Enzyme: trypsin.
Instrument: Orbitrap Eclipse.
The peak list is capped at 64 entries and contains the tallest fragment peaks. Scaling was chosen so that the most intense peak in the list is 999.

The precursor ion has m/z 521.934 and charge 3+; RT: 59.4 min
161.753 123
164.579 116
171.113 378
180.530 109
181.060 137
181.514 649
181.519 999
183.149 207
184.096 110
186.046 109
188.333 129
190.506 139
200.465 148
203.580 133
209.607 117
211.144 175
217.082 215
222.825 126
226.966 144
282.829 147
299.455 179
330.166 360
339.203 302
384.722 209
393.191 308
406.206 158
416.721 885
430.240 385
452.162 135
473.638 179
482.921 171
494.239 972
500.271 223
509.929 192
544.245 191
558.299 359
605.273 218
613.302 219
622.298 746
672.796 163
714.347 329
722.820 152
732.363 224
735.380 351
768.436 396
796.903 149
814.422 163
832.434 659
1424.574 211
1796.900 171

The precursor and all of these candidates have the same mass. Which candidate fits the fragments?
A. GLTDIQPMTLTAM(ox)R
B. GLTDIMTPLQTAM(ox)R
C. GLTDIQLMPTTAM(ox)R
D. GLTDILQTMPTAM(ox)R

Select B (GLTDIMTPLQTAM(ox)R).

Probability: 0.99
Peak assignments: 171.11 [b2], 183.15 [int PL-28], 211.14 [int PL], 217.08 [int TD], 330.17 [int LTD], 339.20 [int PLQ], 384.72 [y7-64^2], 393.19 [y3], 416.72 [y7^2], 430.24 [y4-64], 494.24 [y4], 500.27 [b5], 558.30 [y5-64], 605.27 [y5-17], 613.30 [b6-18], 622.30 [y5], 714.35 [b7-18], 732.36 [b7], 735.38 [y6], 768.44 [y7-64], 814.42 [y7-18], 832.43 [y7]